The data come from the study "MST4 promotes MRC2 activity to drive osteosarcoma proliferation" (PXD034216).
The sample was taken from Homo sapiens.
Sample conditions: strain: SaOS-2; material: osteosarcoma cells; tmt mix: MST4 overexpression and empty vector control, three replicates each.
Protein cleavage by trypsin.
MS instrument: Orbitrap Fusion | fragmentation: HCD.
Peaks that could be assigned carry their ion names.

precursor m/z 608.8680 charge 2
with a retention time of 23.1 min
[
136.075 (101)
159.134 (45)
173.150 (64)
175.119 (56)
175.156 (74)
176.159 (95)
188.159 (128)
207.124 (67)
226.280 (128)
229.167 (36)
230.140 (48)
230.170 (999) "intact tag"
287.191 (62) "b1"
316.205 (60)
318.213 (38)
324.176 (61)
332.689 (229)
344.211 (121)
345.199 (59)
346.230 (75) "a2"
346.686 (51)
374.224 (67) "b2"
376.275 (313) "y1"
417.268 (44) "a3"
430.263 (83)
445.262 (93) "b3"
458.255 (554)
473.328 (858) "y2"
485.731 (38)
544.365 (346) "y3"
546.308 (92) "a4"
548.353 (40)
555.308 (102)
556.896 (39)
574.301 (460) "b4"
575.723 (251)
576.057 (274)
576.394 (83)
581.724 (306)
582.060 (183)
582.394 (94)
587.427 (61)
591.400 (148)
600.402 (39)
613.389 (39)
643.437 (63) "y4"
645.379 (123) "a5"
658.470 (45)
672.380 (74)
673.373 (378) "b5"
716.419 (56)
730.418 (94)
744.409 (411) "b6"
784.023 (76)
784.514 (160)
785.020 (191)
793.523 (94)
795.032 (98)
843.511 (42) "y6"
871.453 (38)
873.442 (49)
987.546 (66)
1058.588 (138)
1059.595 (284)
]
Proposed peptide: (tmt)-GSAEVAPK(tmt) - confident
Theoretical neutral mass: 1215.7229 Da
Mass error: -1.2 ppm
Explained intensity: 46%
Bonds covered: 7 of 7
Protein's organism: Homo sapiens
Order not shown by the fragments: none